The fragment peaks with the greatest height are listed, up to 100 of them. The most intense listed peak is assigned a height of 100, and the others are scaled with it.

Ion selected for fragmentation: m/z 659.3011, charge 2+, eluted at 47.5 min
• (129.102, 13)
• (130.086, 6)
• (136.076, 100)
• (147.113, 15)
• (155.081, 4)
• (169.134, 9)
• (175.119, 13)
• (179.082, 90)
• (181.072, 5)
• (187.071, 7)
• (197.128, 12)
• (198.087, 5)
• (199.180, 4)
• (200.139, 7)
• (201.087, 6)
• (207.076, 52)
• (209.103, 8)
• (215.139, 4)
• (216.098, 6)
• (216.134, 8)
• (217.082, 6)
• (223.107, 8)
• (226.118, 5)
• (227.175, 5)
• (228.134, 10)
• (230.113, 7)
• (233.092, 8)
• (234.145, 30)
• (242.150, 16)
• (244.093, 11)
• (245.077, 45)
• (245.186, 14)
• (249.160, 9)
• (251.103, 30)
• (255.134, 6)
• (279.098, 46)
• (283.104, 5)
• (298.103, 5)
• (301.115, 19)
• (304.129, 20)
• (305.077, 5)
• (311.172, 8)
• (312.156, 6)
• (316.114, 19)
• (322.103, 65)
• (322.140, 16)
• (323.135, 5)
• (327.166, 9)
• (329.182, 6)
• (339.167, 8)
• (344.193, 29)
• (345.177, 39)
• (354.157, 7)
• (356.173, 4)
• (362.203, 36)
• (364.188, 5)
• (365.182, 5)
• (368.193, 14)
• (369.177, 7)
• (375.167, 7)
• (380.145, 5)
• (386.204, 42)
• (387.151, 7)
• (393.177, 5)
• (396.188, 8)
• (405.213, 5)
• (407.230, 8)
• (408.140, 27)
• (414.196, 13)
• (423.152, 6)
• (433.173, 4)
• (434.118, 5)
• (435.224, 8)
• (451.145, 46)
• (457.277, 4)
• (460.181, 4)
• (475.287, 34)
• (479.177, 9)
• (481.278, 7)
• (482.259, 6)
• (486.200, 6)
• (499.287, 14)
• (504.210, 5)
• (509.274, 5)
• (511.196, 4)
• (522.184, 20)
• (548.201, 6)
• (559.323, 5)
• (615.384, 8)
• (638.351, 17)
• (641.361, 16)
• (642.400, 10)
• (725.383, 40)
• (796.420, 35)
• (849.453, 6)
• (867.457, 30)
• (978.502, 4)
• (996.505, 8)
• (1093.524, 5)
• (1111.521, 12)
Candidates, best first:
* [Carbamyl]-YDEAASYIQSK 99%
Formula: C57H84N14O22; Cleavages seen: 10 of 10; Precursor neutral mass: 1316.588 Da; Residues whose order the peaks leave open: none
Fragment annotation:
y1	147.113
y2	234.145
y3	362.203
y4	475.287
y5	638.351
y6	725.383
y7	796.420
y8	867.457
y9	996.505
y10	1111.521
b1	207.076
b2	322.103
b3	451.145
b4	522.184
y1-H2O	129.102
y1-NH3	130.086
y2-H2O	216.134
y3-H2O	344.193
y3-NH3	345.177
y4-H2O	457.277
y8-H2O	849.453
y10-H2O	1093.524
a1	179.082
a3	423.152
int QS-H2O	198.087
int EA	201.087
int QS	216.098
int DE-CO	217.082
int SY-CO	223.107
int AAS	230.113
int SY-H2O	233.092
int IQ	242.150
int DE	245.077
int SY	251.103
int DEA-H2O	298.103
int ASY-H2O	304.129
int IQS-H2O	311.172
int DEA	316.114
int ASY	322.140
int IQS	329.182
int SYI	364.188
int DEAA	387.151
int AASY	393.177
int YIQ	405.213
int ASYI	435.224
immonium Y	136.076

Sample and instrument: The sample comes from Homo sapiens. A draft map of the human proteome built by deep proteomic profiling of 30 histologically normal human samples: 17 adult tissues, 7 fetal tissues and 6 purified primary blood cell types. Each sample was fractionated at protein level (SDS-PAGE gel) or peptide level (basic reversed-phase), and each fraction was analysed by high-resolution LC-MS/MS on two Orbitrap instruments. Sample conditions: clinical group: histologically normal; time: adult; material: monocytes; extract: basic reversed-phase peptide fractionation; method: basic reversed-phase fractionation, LTQ Orbitrap Elite; fraction: 21. Enzyme: trypsin. Fragmentation used: HCD.